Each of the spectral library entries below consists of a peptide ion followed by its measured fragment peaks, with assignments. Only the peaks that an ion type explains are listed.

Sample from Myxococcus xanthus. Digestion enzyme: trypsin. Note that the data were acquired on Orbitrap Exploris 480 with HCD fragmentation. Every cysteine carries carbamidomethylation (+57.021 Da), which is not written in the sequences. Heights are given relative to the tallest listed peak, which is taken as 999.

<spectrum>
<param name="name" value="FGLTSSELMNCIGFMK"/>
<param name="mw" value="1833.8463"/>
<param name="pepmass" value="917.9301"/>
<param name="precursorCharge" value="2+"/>
<mass_to_charge>278.155 425.223 482.245 755.367 869.396 1000.439 1113.530 1242.572 1329.611 1416.645 1517.690</mass_to_charge>
<height>263 257 570 303 524 858 618 332 719 999 633</height>
<ion>"y2" "y3" "y4" "y6" "y7" "y8" "y9" "y10" "y11" "y12" "y13"</ion>
</spectrum>
Confidence: 99%

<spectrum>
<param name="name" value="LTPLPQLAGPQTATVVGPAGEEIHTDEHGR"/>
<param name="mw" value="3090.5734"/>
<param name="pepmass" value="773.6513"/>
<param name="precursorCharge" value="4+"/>
<mass_to_charge>283.140 294.180 312.190 339.200 369.198 397.279 425.274 436.251 483.221 498.239 549.339 613.269 640.288 659.328 675.801 714.317 724.330 734.357 743.832 752.842 763.466 793.863 802.375 816.488 834.510 851.373 851.903 889.774 902.435 937.950 964.455 988.483 1093.486 1129.543 1279.550 1371.745 1504.675</mass_to_charge>
<height>44 92 40 83 62 84 111 58 90 76 50 41 136 39 62 88 593 59 77 999 65 56 787 56 122 175 178 123 233 69 82 102 53 54 74 76 55</height>
<ion>"internal-GPQ" "b3-H2O" "b3" "internal-LPQ" "y3" "a4" "b4" "internal-PLPQ" "y13+++" "y4" "internal-PLPQL" "y5" "y11++" "y19+++" "y12++" "y6" "y13++" "y21+++" "y14-H2O++" "y14++" "b7" "y15-NH3++" "y15++" "b8-H2O" "b8" "y7" "y16++" "y26+++" "y17++" "y18++" "y8" "y19++" "y9" "y22++" "y11" "b14-H2O" "y14"</ion>
</spectrum>
Confidence: 99%